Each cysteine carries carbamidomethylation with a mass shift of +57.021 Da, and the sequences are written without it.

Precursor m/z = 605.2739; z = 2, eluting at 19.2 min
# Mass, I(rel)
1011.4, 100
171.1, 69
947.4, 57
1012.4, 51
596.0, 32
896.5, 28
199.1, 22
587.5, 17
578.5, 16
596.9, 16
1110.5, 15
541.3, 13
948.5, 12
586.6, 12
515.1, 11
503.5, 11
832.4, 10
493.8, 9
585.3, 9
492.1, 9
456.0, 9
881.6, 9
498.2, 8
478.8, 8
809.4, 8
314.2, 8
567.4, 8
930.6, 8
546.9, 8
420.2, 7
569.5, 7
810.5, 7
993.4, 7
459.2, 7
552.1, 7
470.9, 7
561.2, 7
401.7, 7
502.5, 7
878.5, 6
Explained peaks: y4 = 420.2, y5 +M(+15.99) = 567.4, y7 +NQ = 809.4, y8 +S = 896.5, y9 +D = 1011.4, y10 +V = 1110.5, b2 +VV = 199.1, b3 +D = 314.2, b5 +SN = 515.1, y8-H2O = 878.5, y9-H2O = 993.4, y10-H2O++ = 546.9, b5-NH3 = 498.2, a2 = 171.1, p-H2O++ = 596.0, y9 M+1 = 1012.4
Suggested sequence: VVDSNQM(+15.99)TGDK, probability 99%
PTMs: oxidation on M7
Monoisotopic mass: 1208.5343 Da
Precursor error: -0.9 ppm
Backbone bonds with an ion: 7 of 10
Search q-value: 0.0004
Neutral mass: 1208.533 Da
Stretches of unproven order: T8-K11

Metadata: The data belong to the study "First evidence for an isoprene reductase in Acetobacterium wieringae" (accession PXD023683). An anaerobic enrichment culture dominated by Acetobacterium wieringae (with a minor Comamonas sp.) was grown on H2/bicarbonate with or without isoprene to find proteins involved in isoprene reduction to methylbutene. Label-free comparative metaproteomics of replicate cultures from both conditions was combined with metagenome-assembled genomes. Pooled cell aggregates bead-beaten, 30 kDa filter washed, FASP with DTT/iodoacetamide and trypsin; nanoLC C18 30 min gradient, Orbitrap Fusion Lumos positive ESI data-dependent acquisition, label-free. Conditions of this sample: organism: enrichment culture (Acetobacterium wieringae and Comamonas sp.); material: cells; medium: H2/bicarbonate minimal medium; treatment: isoprene; time: 10 days. Proteins were digested with trypsin. Recorded with HCD fragmentation (instrument: Orbitrap Fusion Lumos). Low-resolution MS/MS; allow 0.5 m/z on fragment masses.